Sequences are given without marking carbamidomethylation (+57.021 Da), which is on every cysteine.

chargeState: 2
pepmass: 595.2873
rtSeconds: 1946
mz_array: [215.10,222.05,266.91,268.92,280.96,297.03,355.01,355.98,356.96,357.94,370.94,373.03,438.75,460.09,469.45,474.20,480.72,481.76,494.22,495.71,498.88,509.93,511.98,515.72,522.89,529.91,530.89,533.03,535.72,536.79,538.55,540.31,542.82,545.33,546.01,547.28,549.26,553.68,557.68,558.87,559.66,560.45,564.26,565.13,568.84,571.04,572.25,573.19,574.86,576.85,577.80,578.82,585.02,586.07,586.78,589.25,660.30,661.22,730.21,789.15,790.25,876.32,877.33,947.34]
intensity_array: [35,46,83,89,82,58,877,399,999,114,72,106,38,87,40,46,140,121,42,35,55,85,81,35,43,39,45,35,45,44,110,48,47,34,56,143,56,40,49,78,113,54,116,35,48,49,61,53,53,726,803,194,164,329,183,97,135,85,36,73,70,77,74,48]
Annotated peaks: a2 = 215.10 | a4 = 373.03 | y4 = 460.09 | y5-NH3 = 572.25 | p-H2O++ = 586.07 | y5 = 589.25 | y6 = 660.30 | b7 = 730.21 | y8 = 876.32 | y9 = 947.34
Proposed sequence: EIASEAENQAK (confidence 90%)
Mods: none; Chemical formula: C48H80N14O21; Calculated mass: 1188.5622 Da; Mass error: -1.8 ppm; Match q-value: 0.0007; Observed mass: 1188.560 Da

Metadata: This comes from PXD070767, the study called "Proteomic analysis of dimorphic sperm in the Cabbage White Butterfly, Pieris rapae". Sample from Pieris rapae rapae. The study characterizes the sperm proteome of the Cabbage White butterfly, comparing fertilizing eupyrene sperm with anucleate apyrene sperm. Sperm morphs were separated by panning from wild-caught adult males, pooled three males per biological replicate (six per morph), and analyzed label-free with technical replicates. Peptides were produced with trypsin as the protease. MS/MS on Orbitrap Fusion Lumos, fragmentation by CID. MS2 resolution: low (0.5 m/z tolerance).